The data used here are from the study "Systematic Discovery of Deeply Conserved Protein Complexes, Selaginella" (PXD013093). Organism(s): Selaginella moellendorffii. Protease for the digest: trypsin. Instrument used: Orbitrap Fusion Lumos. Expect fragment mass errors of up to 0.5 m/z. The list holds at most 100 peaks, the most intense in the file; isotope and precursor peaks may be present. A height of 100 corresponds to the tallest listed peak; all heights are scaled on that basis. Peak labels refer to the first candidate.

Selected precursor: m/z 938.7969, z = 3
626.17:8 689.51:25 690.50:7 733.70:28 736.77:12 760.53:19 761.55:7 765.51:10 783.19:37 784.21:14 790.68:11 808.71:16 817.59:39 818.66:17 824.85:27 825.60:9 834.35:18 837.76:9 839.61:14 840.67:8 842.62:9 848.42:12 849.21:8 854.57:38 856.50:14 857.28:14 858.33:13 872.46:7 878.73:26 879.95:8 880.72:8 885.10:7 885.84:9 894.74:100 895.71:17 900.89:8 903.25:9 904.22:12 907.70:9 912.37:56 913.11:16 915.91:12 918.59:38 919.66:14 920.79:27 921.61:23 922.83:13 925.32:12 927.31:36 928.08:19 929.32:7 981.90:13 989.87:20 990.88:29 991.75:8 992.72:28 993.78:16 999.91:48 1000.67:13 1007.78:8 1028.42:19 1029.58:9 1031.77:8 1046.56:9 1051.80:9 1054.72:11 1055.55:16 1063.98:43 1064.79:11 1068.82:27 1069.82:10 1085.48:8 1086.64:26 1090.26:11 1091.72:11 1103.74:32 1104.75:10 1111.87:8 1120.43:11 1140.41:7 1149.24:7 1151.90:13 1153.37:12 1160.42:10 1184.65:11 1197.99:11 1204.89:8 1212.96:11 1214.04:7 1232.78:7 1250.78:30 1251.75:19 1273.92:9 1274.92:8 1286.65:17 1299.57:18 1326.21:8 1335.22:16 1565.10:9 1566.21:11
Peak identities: y(7) = 760.53 | y(8) +G = 817.59 | y(9) +T = 918.59 | y(10) +Q = 1046.56 | y(11) +G = 1103.74 | y(12) +F = 1250.78 | y(17)++ = 912.37 | y(20)++ +IFR = 1120.43 | y(22)++ +GQ = 1212.96 | b(9) = 992.72 | b(13)++ = 733.70 | b(14)++ +V = 783.19 | b(15)++ +F = 856.50 | b(16)++ +G = 885.10 | b(18)++ +QT = 999.91 | b(19)++ +G = 1028.42 | b(22)++ +AGN = 1149.24 | b(24)++ +NW = 1299.57 | y(11)-NH3 = 1086.64 | y(12)-H2O = 1232.78 | y(16)-H2O++ = 854.57 | b(22)-H2O++ = 1140.41 | y(6) or b(7) = 689.51 | b(20)-H2O++ or y(19)-H2O++ = 1054.72 | b(20)++ or y(19)++ = 1063.98 | y(7) iso1 = 761.55 | y(8) iso1 = 818.66 | y(9) iso1 = 919.66 | b(9) iso1 = 993.78 | y(11) iso1 = 1104.75 | y(12) iso1 = 1251.75
Best match: SGVFGQIFRPDNFVFGQTGAGNNWAK [firm, 99%]
PTMs: none
Chemical formula: C129H184N36O36
Monoisotopic mass: 2813.3674 Da
Mass error: +0.5 ppm
Matched intensity: 42%
Cleavages seen: 12 of 25
Observed mass: 2813.369 Da
Order not shown by the fragments: S1-F4, G5-Q6, I7-R9, P10-F13, A20-N22, N23-W24, A25-K26